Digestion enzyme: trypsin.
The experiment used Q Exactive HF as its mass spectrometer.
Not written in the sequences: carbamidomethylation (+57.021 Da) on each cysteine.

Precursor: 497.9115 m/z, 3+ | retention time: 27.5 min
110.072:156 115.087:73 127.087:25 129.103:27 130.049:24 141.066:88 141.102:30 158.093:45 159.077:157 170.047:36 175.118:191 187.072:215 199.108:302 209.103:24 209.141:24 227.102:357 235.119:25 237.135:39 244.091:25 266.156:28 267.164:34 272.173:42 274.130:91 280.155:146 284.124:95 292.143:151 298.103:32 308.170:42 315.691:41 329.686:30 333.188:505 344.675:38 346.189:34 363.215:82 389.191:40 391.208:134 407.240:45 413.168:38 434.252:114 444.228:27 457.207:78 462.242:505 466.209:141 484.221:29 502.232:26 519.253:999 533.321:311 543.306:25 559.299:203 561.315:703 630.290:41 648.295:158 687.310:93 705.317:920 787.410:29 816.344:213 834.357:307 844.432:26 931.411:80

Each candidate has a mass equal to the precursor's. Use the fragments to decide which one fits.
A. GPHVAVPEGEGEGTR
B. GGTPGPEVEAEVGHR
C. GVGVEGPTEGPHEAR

A, sequence GPHVAVPEGEGEGTR. Matched b and y ions per candidate: 15 for A, 1 for B and 1 for C.

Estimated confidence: 0.99
Labelled peaks: 110.072 imm. H; 127.087 a2; 141.066 internal-GT-H2O; 158.093 y1-NH3; 159.077 internal-GT; 175.118 y1; 187.072 internal-EG; 199.108 internal-PE-CO; 209.141 internal-HV-CO; 227.102 internal-PE; 235.119 internal-PH; 237.135 internal-HV; 244.091 internal-GEG; 274.130 b3-H2O; 284.124 internal-PEG; 292.143 b3; 308.170 internal-HVA; 329.686 b7^2; 333.188 y3; 363.215 a4; 391.208 b4; 407.240 internal-HVAV; 413.168 internal-PEGE; 434.252 a5; 457.207 y9-H2O^2; 462.242 b5; 466.209 y9^2; 519.253 y5; 533.321 a6; 543.306 b6-H2O; 561.315 b6; 630.290 y6-H2O; 648.295 y6; 687.310 y7-H2O; 705.317 y7; 787.410 b8; 816.344 y8-H2O; 834.357 y8; 844.432 b9; 931.411 y9